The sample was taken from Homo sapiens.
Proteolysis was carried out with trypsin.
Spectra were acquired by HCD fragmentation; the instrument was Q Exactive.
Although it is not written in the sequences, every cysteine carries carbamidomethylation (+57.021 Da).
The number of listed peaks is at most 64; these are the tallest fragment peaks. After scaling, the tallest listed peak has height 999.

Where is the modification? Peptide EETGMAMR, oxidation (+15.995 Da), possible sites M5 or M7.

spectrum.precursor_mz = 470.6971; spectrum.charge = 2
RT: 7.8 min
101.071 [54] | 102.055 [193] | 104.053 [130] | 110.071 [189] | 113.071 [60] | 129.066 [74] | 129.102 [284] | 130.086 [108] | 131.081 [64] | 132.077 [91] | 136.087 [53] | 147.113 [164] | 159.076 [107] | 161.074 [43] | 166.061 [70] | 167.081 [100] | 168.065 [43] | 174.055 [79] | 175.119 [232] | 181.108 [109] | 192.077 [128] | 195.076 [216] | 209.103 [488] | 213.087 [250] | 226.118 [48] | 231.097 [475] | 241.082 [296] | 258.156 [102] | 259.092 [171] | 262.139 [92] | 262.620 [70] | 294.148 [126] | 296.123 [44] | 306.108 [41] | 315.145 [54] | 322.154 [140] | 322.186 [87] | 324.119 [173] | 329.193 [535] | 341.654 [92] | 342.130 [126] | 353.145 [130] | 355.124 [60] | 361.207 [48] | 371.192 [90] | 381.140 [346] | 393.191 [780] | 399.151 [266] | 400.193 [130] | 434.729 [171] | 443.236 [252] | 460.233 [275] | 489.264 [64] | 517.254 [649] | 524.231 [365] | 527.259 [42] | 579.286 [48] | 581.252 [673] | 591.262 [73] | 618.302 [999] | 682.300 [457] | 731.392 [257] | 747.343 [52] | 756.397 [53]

The modification sits at M7, so the peptide is EETGMAM(ox)R. The ions y2 at 322.154 and y3 at 393.191 fit M7 and not M5.

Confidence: 99%
Ion assignments:
| m/z | ion |
|---|---|
| 102.055 | a1 |
| 104.053 | imm M |
| 175.119 | y1 |
| 231.097 | a2 |
| 241.082 | b2-H2O |
| 258.156 | y2-CH4SO |
| 259.092 | b2 |
| 262.620 | y4²⁺ |
| 322.154 | y2 |
| 329.193 | y3-CH4SO |
| 341.654 | y6²⁺ |
| 342.130 | b3-H2O |
| 393.191 | y3 |
| 399.151 | b4-H2O |
| 460.233 | y4-CH4SO |
| 517.254 | y5-CH4SO |
| 524.231 | y4 |
| 581.252 | y5 |
| 618.302 | y6-CH4SO |
| 682.300 | y6 |
| 747.343 | y7-CH4SO |
Likely interfering peptide: AHLEQVDK, 2+, precursor 470.25. Ions: y1 147.113, b2 209.103, y2 262.139, b3 322.186, y3 361.207, y4 489.264, b5 579.286, y6 731.392